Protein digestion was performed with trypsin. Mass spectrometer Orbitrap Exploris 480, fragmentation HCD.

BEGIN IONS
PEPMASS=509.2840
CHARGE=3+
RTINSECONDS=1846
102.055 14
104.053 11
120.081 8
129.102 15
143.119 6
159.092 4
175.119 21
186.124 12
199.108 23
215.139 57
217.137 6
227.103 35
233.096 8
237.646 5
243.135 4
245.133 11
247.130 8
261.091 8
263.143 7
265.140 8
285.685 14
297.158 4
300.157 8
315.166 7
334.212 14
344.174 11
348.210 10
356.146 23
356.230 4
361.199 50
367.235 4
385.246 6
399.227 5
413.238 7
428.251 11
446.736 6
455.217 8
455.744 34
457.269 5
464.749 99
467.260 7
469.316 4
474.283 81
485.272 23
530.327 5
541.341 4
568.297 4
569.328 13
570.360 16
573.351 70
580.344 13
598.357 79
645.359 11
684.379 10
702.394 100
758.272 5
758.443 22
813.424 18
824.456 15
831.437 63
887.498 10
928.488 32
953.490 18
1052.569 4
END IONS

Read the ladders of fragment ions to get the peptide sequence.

The neutral mass calculated from the precursor m/z 509.2840 and charge 3+ is 1524.830 Da.

y ions in order from the C-terminus, measured from water plus a proton (19.018):
y1 175.119: +156.101 = R
y2 361.199: +186.080 = W
y3 474.283: +113.084 = L/I
y4 573.351: +99.068 = V
y5 702.394: +129.043 = E
y6 831.437: +129.043 = E
y7 928.488: +97.051 = P
Remainder from the last y ion to MH+: 597.35 = a stretch that the mass alone does not identify

The b series goes from the N-terminus, and its starting value is a proton (1.007):
b2 186.124: +185.117 = a gap that may be G + K (this step gives no order)
b3 315.166: +129.042 = E
b4 428.251: +113.085 = L/I
b5 485.272: +57.021 = G
b6 598.357: +113.085 = L/I
b8 824.456: +226.099 = a gap that may be E + P (this step gives no order)
b9 953.490: +129.034 = E
b10 1052.569: +99.079 = V
Going from the last b ion to the whole peptide (MH+ minus water): 455.26 = a stretch that the mass alone does not identify

Together the steps give [185.117 Da]ELGLPEEVLWR, with each open stretch written as its mass. Read L as L or I.

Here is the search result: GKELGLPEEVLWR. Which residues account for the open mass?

The gap of 185.117 is GK, calculated 185.116.
Total: 1524.830 Da calculated, 1524.830 Da from the precursor.

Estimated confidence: confident
Annotation: Imm-E 102.055 | Imm-W 159.092 | y1 175.119 | b2 186.124 | internal PE-CO 199.108 | internal EL-CO 215.139 | internal PE 227.103 | y3++ 237.646 | internal EL 243.135 | b3-H2O 297.158 | internal ELG 300.157 | b3 315.166 | y2-NH3 344.174 | b7++ 348.210 | internal PEE 356.146 | y2 361.199 | internal ELGL 413.238 | b4 428.251 | internal PEEV 455.217 | y7-H2O++ 455.744 | y7++ 464.749 | b5-H2O 467.260 | y3 474.283 | b5 485.272 | internal PEEVL 568.297 | a6 570.360 | y4 573.351 | b6-H2O 580.344 | b6 598.357 | y5-H2O 684.379 | y5 702.394 | y6-H2O 813.424 | b8 824.456 | y6 831.437 | y7 928.488 | b9 953.490 | b10 1052.569